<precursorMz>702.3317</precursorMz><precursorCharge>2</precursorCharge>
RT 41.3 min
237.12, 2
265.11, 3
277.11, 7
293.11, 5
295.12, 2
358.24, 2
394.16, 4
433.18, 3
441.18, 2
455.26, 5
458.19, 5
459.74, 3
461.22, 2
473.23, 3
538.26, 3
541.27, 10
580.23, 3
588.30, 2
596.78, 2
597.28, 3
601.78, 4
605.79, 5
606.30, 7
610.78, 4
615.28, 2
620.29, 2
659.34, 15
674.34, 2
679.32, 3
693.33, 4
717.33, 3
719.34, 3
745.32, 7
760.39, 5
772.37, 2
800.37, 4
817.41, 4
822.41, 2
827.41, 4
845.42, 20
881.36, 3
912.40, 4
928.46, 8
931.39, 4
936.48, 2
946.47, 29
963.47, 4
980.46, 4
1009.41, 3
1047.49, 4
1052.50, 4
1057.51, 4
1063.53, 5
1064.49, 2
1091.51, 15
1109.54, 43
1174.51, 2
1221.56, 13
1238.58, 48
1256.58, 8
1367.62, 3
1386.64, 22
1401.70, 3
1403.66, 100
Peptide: KTKDWWTYEF
Confidence in the match: 99%
Mods: none
Monoisotopic mass: 1402.6558 Da
Cleavages seen: 8 of 9
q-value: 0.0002
Protein: Protein OS-9 (OS9, Q13438)
Protein's organism: Homo sapiens
Measured neutral mass: 1402.649 Da
Residues whose order the peaks leave open: K1-T2
What each peak is:
295.12  y_2
458.19  y_3
745.32  y_5
931.39  y_6
1174.51  y_8
358.24  b_3
659.34  b_5
845.42  b_6
946.47  b_7
1109.54  b_8
1238.58  b_9
277.11  y_2-H2O
455.26  b_4-H2O
827.41  b_6-H2O
928.46  b_7-H2O
1091.51  b_8-H2O
1221.56  b_9-NH3
610.78  b_9-H2O++
693.33  precursor-H2O++
1403.66  precursor
237.12  int(TY-CO)
265.11  int(TY)
293.11  int(YE)
394.16  int(TYE)
580.23  int(WTYE)

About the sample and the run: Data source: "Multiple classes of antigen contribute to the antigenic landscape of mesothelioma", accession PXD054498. Organism of origin: Homo sapiens. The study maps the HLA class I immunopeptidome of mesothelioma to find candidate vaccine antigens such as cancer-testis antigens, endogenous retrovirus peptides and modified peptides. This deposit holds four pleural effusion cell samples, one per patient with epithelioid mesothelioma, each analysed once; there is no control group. Sample conditions: material: pleural effusion cells; clinical group: epithelioid malignant pleural mesothelioma; extract: HLA class I peptides (W6/32 immunoprecipitation). No protease was added before measurement. MS used: Bruker Daltonics timsTOF series.